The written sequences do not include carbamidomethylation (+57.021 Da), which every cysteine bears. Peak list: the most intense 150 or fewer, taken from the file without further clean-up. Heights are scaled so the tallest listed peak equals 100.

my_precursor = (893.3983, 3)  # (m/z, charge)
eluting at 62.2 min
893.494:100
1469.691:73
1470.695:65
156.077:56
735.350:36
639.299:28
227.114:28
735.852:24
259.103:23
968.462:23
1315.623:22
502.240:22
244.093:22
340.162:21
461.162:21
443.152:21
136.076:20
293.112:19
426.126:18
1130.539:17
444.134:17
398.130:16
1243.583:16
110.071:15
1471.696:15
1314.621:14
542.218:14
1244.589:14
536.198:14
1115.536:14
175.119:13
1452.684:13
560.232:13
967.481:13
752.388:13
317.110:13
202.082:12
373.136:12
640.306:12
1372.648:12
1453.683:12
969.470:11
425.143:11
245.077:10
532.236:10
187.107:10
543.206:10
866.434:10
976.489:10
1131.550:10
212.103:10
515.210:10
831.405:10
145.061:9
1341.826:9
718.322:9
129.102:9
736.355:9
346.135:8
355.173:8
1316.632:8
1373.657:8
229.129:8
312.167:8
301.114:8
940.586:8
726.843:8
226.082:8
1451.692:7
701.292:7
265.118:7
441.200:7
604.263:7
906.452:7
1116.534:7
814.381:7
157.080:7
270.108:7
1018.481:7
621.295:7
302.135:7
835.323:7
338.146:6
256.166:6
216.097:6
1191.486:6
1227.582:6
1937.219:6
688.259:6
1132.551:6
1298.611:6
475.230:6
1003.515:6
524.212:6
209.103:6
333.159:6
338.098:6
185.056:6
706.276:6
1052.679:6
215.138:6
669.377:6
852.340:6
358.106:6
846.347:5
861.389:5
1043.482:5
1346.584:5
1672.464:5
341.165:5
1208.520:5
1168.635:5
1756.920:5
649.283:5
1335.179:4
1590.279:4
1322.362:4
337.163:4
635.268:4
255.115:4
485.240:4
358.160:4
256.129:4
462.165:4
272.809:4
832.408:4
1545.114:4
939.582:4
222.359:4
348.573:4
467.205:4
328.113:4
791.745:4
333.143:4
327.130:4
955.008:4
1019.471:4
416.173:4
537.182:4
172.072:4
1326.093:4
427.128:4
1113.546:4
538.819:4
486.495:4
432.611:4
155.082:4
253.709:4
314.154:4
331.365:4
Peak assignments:
110.071: H immonium
136.076: Y immonium
145.061: b2
155.082: int PG
156.077: y1
157.080: y1 isotope
172.072: int GN
202.082: int NS
209.103: y2-H2O
212.103: int PGG
216.097: int TN
227.114: y2
245.077: int EN[+0.9840]
259.103: b3
265.118: int YT
293.112: int YE
302.135: int SDV
317.110: int NSD
337.163: y3-H2O
338.146: y3-NH3
340.162: int PGGQ
341.165: int PGGQ isotope
346.135: b4
355.173: y3
358.160: int N[+0.9840]EI
443.152: b5-H2O
444.134: b5-NH3
461.162: b5
462.165: b5 isotope
475.230: y8-H2O++
502.240: y4
532.236: a6
537.182: int YEN[+0.9840]E
542.218: b6-H2O
543.206: b6-NH3
560.232: b6
621.295: y10-NH3++
639.299: y5
640.306: y5 isotope
706.276: b7-NH3
726.843: y13-NH3++
735.350: y13++
735.852: y13++ isotope
736.355: y13++ 2nd isotope
752.388: y6
852.340: b8
866.434: y7
967.481: y8
1130.539: y9
1131.550: y9 isotope
1132.551: y9 2nd isotope
1191.486: b11-H2O
1315.623: y11
1316.632: y11 isotope
1372.648: y12
1373.657: y12 isotope
1451.692: y13-H2O
1469.691: y13
1470.695: y13 isotope
1471.696: y13 2nd isotope
Top candidate: SGNSDVYEN[+0.9840]EIPGGQYTNLHFQAH
Match confidence: low, 60%
Other candidates: SGNSDVYENEIPGGQYTNLHFQAH isolated at M+1 - low, 40%
The 1 Da shift has two readings: isotope or deamidation.
Protein: Pyruvate carboxylase, mitochondrial (PC, P11498); Measured neutral mass: 2677.173 Da

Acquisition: Species: Homo sapiens. Conditions of this sample: clinical group: histologically normal; time: adult; material: liver; extract: SDS-PAGE gel protein fractionation; method: gel fractionation, LTQ Orbitrap Elite; fraction: 04. Peptide fragmentation: HCD.